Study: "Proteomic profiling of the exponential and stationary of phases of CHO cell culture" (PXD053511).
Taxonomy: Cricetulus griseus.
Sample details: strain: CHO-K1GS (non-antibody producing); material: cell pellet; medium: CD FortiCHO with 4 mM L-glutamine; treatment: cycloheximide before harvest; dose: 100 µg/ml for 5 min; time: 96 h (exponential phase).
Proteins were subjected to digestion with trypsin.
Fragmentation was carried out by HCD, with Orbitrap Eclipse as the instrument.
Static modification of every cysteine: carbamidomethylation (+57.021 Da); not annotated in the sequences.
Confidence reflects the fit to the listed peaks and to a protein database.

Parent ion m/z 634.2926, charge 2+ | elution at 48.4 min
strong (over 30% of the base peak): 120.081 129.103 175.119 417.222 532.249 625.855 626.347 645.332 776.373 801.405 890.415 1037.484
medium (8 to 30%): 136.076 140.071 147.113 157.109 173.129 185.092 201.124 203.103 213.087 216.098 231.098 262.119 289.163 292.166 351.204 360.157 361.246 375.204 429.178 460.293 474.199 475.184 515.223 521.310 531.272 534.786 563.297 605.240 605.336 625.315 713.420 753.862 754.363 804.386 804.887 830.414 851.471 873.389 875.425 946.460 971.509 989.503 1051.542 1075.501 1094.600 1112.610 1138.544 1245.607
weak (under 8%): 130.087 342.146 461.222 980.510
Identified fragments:
175.119: y1
289.163: y2
417.222: y3
532.249: y4
645.332: y5
776.373: y6
890.415: y7
1037.484: y8
1138.544: y9
231.098: b2
157.109: y1-H2O
515.223: y4-NH3
873.389: y7-NH3
213.087: b2-H2O
360.157: b3-H2O
474.199: b4-H2O
475.184: b4-NH3
605.240: b5-H2O
203.103: a2
262.119: internal-FN
120.081: F immonium
Ranking:
1) ETFNMIDQNR (prob. 99%)
Modifications: none
Molecular formula: C52H82N16O19S
Intensity explained: 50%
Bonds covered: 9 of 9
Protein: Myosin regulatory light polypeptide 9 (LOC100773545, A0A3L7ICE3)
Location: 36-45
Measured neutral mass: 1266.571 Da
Residues whose order the peaks leave open: none
Another precursor seems to contribute: KILDSVGIEADDDRLNK (3+), giving y1 147.113, b7 713.420, y7 875.425, y8 946.460, y9 1075.501, y11 1245.607